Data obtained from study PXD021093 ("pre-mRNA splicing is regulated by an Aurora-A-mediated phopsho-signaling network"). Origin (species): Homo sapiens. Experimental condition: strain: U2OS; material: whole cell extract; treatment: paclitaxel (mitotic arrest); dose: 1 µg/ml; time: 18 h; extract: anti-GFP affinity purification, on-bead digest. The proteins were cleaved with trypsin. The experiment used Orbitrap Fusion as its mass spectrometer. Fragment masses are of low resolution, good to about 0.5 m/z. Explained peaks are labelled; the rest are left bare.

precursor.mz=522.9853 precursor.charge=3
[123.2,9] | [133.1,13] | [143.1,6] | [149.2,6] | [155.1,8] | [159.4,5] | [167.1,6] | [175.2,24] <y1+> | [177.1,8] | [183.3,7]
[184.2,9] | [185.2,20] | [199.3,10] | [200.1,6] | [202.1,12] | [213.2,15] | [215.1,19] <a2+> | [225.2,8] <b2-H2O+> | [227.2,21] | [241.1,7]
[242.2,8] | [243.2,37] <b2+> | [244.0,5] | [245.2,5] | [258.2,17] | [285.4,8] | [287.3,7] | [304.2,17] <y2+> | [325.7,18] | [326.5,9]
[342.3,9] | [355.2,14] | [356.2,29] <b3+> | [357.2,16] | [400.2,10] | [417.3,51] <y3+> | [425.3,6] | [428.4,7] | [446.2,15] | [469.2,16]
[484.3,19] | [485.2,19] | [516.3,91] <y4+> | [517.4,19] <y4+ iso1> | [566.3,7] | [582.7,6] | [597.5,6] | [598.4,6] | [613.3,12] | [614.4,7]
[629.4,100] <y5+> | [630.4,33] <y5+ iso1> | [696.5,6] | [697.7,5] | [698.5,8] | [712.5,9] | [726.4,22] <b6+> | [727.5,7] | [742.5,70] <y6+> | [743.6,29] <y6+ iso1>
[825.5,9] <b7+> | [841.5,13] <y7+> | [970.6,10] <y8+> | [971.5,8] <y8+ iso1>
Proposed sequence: LELLQEVIIVLER (high)
PTMs: none
Calculated mass: 1565.9392 Da
Mass error: -3.3 ppm
Share of listed intensity explained: 57%
Bonds covered: 10 of 12
Organism: Homo sapiens
Measured neutral mass: 1565.934 Da
Residues the ladder does not order: L1-E2, L4-Q5